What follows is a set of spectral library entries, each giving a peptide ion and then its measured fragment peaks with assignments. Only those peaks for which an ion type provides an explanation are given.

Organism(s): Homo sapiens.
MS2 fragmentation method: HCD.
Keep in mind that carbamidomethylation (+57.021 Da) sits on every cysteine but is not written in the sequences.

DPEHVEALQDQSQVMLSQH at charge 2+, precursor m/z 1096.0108
110.0721 51 H immonium
156.0775 100 y1
237.1352 14 HV internal
266.1251 13 y2-H2O
267.1094 37 y2-NH3
284.1366 14 y2
348.1676 8 EHV-H2O internal
364.1631 22 PEH internal
366.1782 14 EHV internal
371.1689 79 y3
437.2178 6 HVEA internal
451.1944 21 a4
463.2322 14 PEHV internal
479.1904 53 b4
484.2538 43 y4
550.2617 23 a5
578.2592 65 b5
592.2747 14 PEHVE internal
615.2943 64 y5
663.3122 17 PEHVEA internal
707.3029 45 b6
714.3632 23 y6
778.3375 47 b7
788.8657 13 b14(2+)
842.4255 8 y7
854.3918 9 b15(2+)
891.4238 44 b8
916.9438 8 y16-NH3(2+)
925.4532 29 y16(2+)
929.4536 22 y8
1019.4830 35 b9
1029.9919 14 y18-NH3(2+)
1038.5012 63 y18(2+)
1057.5107 17 y9
1087.0100 18 precursor-H2O(2+)
1087.5059 36 precursor-NH3(2+)
1134.5122 22 b10
1172.5411 27 y10
1283.5781 19 y11-NH3
1300.6062 23 y11
1413.6886 20 y12
1477.6670 12 b13
1484.7200 26 y13
1576.7332 19 b14
1577.7271 20 b14 M+1
1595.7456 8 y14-H2O
1596.7515 10 y14-NH3
1613.7689 35 y14
1707.7826 15 b15
1712.8297 17 y15
1820.8625 15 b16
1907.8756 6 b17
Conf.: 99%

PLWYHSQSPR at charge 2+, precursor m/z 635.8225
110.0721 5 H immonium
136.0759 2 Y immonium
159.0923 35 W immonium
175.1195 4 y1
183.1499 55 a2
211.1449 52 b2
225.0988 2 HS internal
255.1457 6 y2-NH3
272.1727 10 y2
300.1717 8 LW internal
301.1303 3 YH internal
322.1560 10 WY-CO internal
342.1785 2 y3-NH3
347.1766 7 y6-H2O(2+)
350.1506 2 WY internal
356.1813 26 y6(2+)
359.2049 10 y3
379.2139 2 b3-H2O
397.2249 37 b3
428.7079 3 y7-H2O(2+)
437.7137 12 y7(2+)
440.1892 2 HSQS internal
487.2691 11 y4
521.7480 5 y8-H2O(2+)
522.2415 19 y8-NH3(2+)
530.7539 60 y8(2+)
532.2936 10 a4
542.2787 1 b4-H2O
556.2840 1 y5-H2O
560.2889 13 b4
574.2970 65 y5
578.2887 2 y9-H2O(2+)
578.7871 2 y9-NH3(2+)
587.2966 29 y9(2+)
626.8160 12 precursor-H2O(2+)
669.3500 7 a5
693.3468 4 y6-H2O
694.3335 3 y6-NH3
697.3477 10 b5
711.3553 100 y6
766.3648 2 b6-H2O
784.3854 3 b6
856.4128 3 y7-H2O
857.3940 3 y7-NH3
874.4189 94 y7
912.4354 2 b7
999.4695 3 b8
1043.4757 3 y8-NH3
1060.4999 78 y8
1173.5868 10 y9
Conf.: 99%

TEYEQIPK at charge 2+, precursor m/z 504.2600
129.1036 13 y1-H2O
130.0872 3 y1-NH3
136.0768 19 Y immonium
147.1139 9 y1
203.1042 100 a2
213.0891 3 b2-H2O
226.1568 11 y2-H2O
231.0992 54 b2
244.1678 77 y2
357.2518 10 y3
371.1934 2 EQI internal
389.2135 3 y6(2+)
421.1744 60 YEQ internal
468.2849 3 y4-NH3
485.3149 7 y4
523.2103 3 b4
534.2603 14 YEQI internal
596.3467 3 y5-H2O
614.3555 18 y5
777.4182 76 y6
888.4614 3 y7-H2O
906.4689 6 y7
Conf.: 99%

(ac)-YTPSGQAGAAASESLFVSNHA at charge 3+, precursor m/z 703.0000
120.0811 26 F immonium
136.0759 18 Y immonium
159.0765 7 AS internal
173.1289 15 SL-CO internal
185.0924 6 PS internal
189.0877 8 SE-CO internal
199.0715 18 SE-H2O internal
200.1025 8 QA internal
201.1234 10 SL internal
209.1037 22 y2-H2O
217.0823 18 SE internal
227.1143 48 y2
233.1645 10 LF-CO internal
252.1097 10 NH internal
261.1592 7 LF internal
271.1404 8 AGAA internal
321.1311 7 SNH-H2O internal
324.1295 8 y3-NH3
339.1413 13 SNH internal
341.1566 22 y3
411.1625 20 y4-NH3
428.1891 77 y4
509.2427 26 y5-H2O
510.2374 9 y5-NH3
527.2584 64 y5
657.3030 21 y6-NH3
674.3261 100 y6
747.3411 19 b7
787.4118 30 y7
804.3630 28 b8
857.4142 8 y8-NH3
874.4429 45 y8
875.4056 77 b9
946.4382 72 b10
985.4840 6 y9-H2O
986.4747 8 y9-NH3
1003.4841 16 y9
1017.4739 60 b11
1073.5027 8 y10-NH3
1074.5155 10 y10-NH3 M+1
1086.4999 20 b12-H2O
1090.5170 22 y10
1104.5021 13 b12
1143.5460 10 y11-H2O
1144.5444 13 y11-NH3
1161.5613 10 y11
1302.5713 26 b14-H2O
1320.5962 10 b14
Conf.: 90%

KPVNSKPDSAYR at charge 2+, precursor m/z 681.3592
112.0869 3 R-NH3 immonium
136.0746 8 Y immonium
158.0916 4 y1-NH3
169.1330 19 PV-CO internal
175.1182 52 y1
197.1275 20 PV internal
202.0813 3 NS internal
208.1433 3 b2-H2O
209.1259 3 b2-NH3
216.1336 3 SK internal
226.1539 18 b2
307.2116 39 b3-H2O
311.1700 11 PVN internal
321.1527 3 y2-NH3
325.2209 15 b3
330.1754 4 NSK internal
338.1796 3 y2
398.2021 8 PVNS internal
422.2367 10 b4-NH3
462.2297 3 y8(2+)
496.2510 56 y4
509.2701 4 b5-NH3
510.2440 3 y9-H2O(2+)
519.2493 13 y9(2+)
526.2981 20 b5
568.7859 10 y10(2+)
608.3079 2 y11-H2O(2+)
608.8040 12 y11-NH3(2+)
617.3117 67 y11(2+)
654.3937 17 b6
672.3550 36 precursor-H2O(2+)
672.8514 69 precursor-NH3(2+)
708.3295 100 y6
836.4256 16 y7
866.4609 9 b8
923.4488 25 y8
1020.4692 8 y9-NH3
1037.4961 44 y9
1136.5663 27 y10
1216.5906 3 y11-NH3
1233.6228 27 y11
Conf.: 99%